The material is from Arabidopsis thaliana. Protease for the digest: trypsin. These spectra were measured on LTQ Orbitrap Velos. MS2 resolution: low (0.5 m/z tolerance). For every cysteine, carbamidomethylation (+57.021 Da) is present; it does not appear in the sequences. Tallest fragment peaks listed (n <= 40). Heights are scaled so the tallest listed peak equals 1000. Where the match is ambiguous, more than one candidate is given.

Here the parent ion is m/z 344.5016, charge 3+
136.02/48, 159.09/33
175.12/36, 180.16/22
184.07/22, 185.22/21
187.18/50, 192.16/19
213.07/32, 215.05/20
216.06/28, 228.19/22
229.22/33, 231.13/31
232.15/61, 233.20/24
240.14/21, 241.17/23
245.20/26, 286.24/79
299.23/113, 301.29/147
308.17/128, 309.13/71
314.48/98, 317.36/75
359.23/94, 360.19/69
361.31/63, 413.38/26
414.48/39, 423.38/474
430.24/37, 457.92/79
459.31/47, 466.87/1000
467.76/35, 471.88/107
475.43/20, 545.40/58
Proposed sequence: VSYHDAPSR
Estimated probability: 99%
Competing matches: n/a
Monoisotopic mass: 1030.4832 Da
Peak annotations: 136.02 [imm. Y] | 159.09 [a2] | 175.12 [y1] | 187.18 [b2] | 245.20 [y2-NH3] | 359.23 [y3] | 423.38 [y7²⁺] | 430.24 [y4] | 466.87 [y8²⁺]